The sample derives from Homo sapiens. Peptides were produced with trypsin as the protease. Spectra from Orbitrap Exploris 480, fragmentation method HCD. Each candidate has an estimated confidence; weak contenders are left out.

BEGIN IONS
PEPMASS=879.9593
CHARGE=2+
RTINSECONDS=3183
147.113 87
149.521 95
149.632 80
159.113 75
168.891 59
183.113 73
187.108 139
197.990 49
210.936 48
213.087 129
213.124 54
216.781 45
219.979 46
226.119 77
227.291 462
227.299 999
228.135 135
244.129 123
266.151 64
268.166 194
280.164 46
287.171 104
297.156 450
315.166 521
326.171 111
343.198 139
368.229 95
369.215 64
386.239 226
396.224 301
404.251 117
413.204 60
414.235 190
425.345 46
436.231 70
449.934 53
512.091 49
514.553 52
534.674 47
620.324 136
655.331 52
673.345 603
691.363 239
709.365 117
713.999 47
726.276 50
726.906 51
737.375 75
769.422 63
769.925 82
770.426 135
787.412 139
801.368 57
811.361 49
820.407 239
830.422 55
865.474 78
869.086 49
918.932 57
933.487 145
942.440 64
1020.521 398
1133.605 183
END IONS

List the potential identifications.
VSVGAPDLSLEASEGSIK
Assignment confidence: 99%
Other possibilities: none found

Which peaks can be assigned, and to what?
673.35  y_13 2+
315.17  int(SVGA)
1020.52  y_10
396.22  b_5-H2O
820.41  y_8
691.36  y_7
386.24  y_4-H2O
268.17  b_3-H2O
414.24  b_5
1133.61  y_11
933.49  y_9
343.20  b_4
187.11  b_2
620.32  y_6
228.14  int(VGA)
244.13  int(SVG)
404.25  y_4
326.17  int(PDL)
147.11  y_1
226.12  int(GAP)
737.38  y_15 2+
159.11  a_2
413.20  int(PDLS)
830.42  y_17 2+
655.33  int(PDLSLE)